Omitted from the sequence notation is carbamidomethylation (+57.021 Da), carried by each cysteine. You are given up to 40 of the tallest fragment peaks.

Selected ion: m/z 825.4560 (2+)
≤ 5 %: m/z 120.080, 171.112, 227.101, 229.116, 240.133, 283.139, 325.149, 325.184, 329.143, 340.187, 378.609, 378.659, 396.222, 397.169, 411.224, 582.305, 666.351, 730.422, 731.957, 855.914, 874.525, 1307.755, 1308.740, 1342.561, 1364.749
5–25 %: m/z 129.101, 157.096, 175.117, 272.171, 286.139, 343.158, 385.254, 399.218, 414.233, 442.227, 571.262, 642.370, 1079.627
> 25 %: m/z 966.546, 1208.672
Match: GDLGVELPNIAWLPR
Match confidence: secure, 99%
Next best: none close
Modifications: none
Error: +2.3 ppm
Source protein: pyruvate kinase (TGGT1_299070, S7UMH6)
Protein positions: 649-663
Organism: Toxoplasma gondii
Precursor neutral mass: 1648.897 Da
Stretches of unproven order: G1-L3, P8-I10, A11-W12
Annotated peaks:
mz,ion
966.546,y8
1208.672,y10
1079.627,y9
272.171,y2
343.158,b4
642.370,y5
286.139,b3
385.254,y3
157.096,internal GV
414.233,a5
129.101,internal GV-CO
442.227,b5
175.117,y1
399.218,internal LGVE
571.262,b6
340.187,internal ELP
396.222,internal PNIA
1364.749,y12
325.184,internal LPN
325.149,b4-H2O
229.116,internal DL
171.112,internal LG
730.422,y13-H2O²⁺

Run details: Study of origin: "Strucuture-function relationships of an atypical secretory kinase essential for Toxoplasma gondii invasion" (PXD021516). The sample was sourced from Toxoplasma gondii GT1. RON4 immunoprecipitate run into SDS-PAGE gel, in-gel trypsin digestion, nanoLC (Easy nLC 1000, C18) on Q Exactive Plus Orbitrap. Digested with trypsin. Run on Q Exactive Plus.